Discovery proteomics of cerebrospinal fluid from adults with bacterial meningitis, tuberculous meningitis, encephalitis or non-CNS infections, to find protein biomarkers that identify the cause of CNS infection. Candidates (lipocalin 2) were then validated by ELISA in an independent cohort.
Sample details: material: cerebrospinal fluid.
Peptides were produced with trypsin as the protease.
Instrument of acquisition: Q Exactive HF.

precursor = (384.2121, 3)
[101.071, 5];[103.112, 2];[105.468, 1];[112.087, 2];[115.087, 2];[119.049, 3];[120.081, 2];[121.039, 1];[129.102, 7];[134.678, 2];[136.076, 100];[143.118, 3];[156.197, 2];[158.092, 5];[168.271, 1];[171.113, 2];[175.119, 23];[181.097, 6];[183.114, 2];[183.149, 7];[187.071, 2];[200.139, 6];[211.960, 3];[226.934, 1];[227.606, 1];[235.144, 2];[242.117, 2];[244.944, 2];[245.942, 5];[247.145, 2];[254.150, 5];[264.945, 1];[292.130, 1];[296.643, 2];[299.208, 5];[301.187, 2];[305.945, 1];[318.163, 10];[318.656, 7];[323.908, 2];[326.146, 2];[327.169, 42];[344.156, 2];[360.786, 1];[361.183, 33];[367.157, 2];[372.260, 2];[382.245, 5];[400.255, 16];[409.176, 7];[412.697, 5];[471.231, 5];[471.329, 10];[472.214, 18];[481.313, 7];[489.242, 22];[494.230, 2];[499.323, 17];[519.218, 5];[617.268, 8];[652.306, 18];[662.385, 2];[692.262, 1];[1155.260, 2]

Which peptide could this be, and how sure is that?
* KATVVYQGER [0.99]

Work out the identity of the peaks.
y1 175.119; y3 361.183; y3(2+) 181.097; y4 489.242; y5 652.306; b2 200.139; b3 301.187; b4 400.255; b5 499.323; b6 662.385; y1-17 158.092; y3-17 344.156; y4-18 471.231; y4-17 472.214; b2-17 183.114; b4-18 382.245; b5-18 481.313; a4 372.260; a5 471.329; internal GE 187.071; internal YQ 292.130; imm(Q) 101.071; imm(R-17) 112.087; imm(Y) 136.076

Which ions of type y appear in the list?
y1, y3, y4 and y5.

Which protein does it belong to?
Beta-2-glycoprotein 1 (APOH, P02749), residues 270 to 279.